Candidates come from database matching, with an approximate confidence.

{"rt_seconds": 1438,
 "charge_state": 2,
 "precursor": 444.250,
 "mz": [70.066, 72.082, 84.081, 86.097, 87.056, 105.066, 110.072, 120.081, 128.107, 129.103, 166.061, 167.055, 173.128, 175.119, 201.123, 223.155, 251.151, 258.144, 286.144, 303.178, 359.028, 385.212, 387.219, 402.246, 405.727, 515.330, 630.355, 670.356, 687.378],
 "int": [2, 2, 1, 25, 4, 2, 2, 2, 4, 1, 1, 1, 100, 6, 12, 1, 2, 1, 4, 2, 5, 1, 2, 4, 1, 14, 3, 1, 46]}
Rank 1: SIGDLVQR [very high]
Bond coverage: 6 of 7
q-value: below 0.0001
Protein: DNA-directed RNA polymerase subunit alpha (rpoA, Q1D748)
Protein's organism: Myxococcus xanthus
Residues whose order the peaks leave open: S1-I2
Annotated peaks: 175.119 -> y1 +R, 303.178 -> y2 +Q, 402.246 -> y3 +V, 515.330 -> y4 +L, 630.355 -> y5 +D, 687.378 -> y6 +G, 201.123 -> b2 +SI, 258.144 -> b3 +G, 670.356 -> y6-17, 173.128 -> a2, 72.082 -> immonium V, 86.097 -> immonium L/I

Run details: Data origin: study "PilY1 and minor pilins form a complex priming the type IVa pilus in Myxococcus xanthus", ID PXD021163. The sample was taken from Myxococcus xanthus DK 1622. Protease used: trypsin. The instrument was Q Exactive.